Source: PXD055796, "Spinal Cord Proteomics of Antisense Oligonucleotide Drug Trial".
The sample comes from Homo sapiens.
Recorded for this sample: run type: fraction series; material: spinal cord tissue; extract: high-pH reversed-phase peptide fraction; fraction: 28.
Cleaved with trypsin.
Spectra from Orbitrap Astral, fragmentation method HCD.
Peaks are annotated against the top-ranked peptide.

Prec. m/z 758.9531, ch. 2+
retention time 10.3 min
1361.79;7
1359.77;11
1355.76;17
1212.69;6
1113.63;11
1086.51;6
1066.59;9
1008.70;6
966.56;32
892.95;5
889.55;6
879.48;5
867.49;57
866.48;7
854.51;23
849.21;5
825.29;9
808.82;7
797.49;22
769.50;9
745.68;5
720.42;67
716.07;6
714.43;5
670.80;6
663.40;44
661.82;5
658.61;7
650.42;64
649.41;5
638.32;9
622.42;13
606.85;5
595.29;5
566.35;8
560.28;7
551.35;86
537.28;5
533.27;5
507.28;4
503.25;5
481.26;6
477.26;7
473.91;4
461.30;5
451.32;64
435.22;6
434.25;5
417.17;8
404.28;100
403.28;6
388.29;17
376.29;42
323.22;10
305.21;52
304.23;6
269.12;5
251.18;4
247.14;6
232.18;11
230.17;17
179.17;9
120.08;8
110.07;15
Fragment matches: 404.28: b1, 551.35: b2, 720.42: y4, 650.42: b3, 451.32: y1, 867.49: y5, 305.21: tag ion, 663.40: y3, 376.29: a1, 966.56: y6, 854.51: b5, 797.49: b4, 622.42: a3, 1113.63: y7, 1066.59: b7, 769.50: a4, 417.17: int FGPD, 566.35: y2, 120.08: Imm-F, 247.14: int FV, 434.25: y5²⁺
Proposed sequence: (+304.21)-VFVFGPDK(+304.21), 99%
Calculated mass: 1515.8946 Da
Precursor error: -2.0 ppm
Matched intensity: 70%
Bonds covered: 7 of 7
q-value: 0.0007
Specificity: one end was not made by the enzyme
Residues whose order the peaks leave open: none